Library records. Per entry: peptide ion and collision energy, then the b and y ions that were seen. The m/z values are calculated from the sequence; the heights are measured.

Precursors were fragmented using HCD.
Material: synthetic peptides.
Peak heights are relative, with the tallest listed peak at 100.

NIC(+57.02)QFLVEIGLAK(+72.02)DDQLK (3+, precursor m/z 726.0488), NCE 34
<pre>
147.113=16 y1,
228.134=11 b2,
260.197=12 y2,
388.255=13 y3,
409.716=10 y6(2+),
445.235=11 y7(2+),
501.777=5 y8(2+),
503.282=25 y4,
586.830=4 y10(2+),
618.309=52 y5,
818.425=70 y6,
875.444=70 b7,
889.463=98 y7,
1002.547=28 y8,
1004.487=3 b8,
1059.568=100 y9,
1117.571=62 b9,
1172.652=19 y10,
1301.695=16 y11,
1358.714=16 b12,
1400.763=5 y12
</pre>

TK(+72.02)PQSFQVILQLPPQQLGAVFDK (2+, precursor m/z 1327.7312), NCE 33
<pre>
147.113=5 y1,
262.140=5 y2,
302.171=10 b2,
409.208=6 y3,
508.277=3 y4,
636.335=7 y6,
749.419=7 y7,
877.478=5 y8,
889.441=4 b7,
988.510=8 b8,
1005.536=3 y9,
1102.589=11 y10,
1199.642=100 y11,
1312.726=11 y12,
1440.785=3 y13,
1553.869=6 y14
</pre>

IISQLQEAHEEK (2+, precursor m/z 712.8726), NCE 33
<pre>
227.175=47 b2,
276.155=8 y2,
314.207=10 b3,
442.266=14 b4,
542.257=21 y4,
599.789=50 y10(2+),
613.294=21 y5,
656.331=14 y11(2+),
742.337=22 y6,
870.395=28 y7,
983.479=42 y8,
1111.538=12 y9,
1198.570=100 y10
</pre>

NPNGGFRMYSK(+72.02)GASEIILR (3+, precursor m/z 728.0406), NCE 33
<pre>
175.119=44 y1,
212.103=4 b2,
288.203=21 y2,
401.287=16 y3,
514.371=17 y4,
529.814=4 y9(2+),
643.414=14 y5,
720.382=7 y12(2+),
730.446=39 y6,
801.483=27 y7,
858.504=100 y8,
1058.620=35 y9,
1145.652=62 y10,
1308.716=4 y11
</pre>

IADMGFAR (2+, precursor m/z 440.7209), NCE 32
<pre>
175.119=21 y1,
185.128=28 b2,
246.156=6 y2,
291.147=1 y5(2+),
300.155=19 b3,
348.660=1 y6(2+),
393.224=3 y3,
450.246=45 y4,
488.217=1 b5,
581.286=44 y5,
696.313=100 y6,
706.323=1 b7,
767.350=76 y7
</pre>